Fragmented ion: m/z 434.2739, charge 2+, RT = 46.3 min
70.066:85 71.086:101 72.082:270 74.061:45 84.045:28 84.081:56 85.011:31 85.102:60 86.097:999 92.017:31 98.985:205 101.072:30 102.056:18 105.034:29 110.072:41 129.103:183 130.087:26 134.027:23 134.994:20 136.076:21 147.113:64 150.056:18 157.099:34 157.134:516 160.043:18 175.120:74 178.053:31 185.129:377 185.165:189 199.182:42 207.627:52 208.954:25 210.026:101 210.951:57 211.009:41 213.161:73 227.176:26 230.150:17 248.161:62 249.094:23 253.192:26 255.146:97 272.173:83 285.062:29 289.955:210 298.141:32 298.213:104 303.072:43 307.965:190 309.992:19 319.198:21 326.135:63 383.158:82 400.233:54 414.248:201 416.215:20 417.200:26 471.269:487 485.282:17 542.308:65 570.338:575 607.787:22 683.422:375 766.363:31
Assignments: immonium P 70.066; immonium V 72.082; immonium Q-NH3 84.045; immonium L/I 86.097; immonium Q 101.072; a2 157.134; y1 175.120; b2 185.129; internal-IV-CO 185.165; internal-LI-CO 199.182; internal-IV 213.161; internal-LI 227.176; y2-NH3 255.146; y2 272.173; b3 298.213; y3 400.233; y4 471.269; y5 570.338; y6 683.422
Candidates: {"ALIVAQPR": "99%"}
Modified residues: none
Elemental formula: C39H70N12O10
Error: -0.6 ppm
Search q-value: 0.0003
Measured neutral mass: 866.533 Da

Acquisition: The sample was digested using trypsin. Acquired on Q Exactive.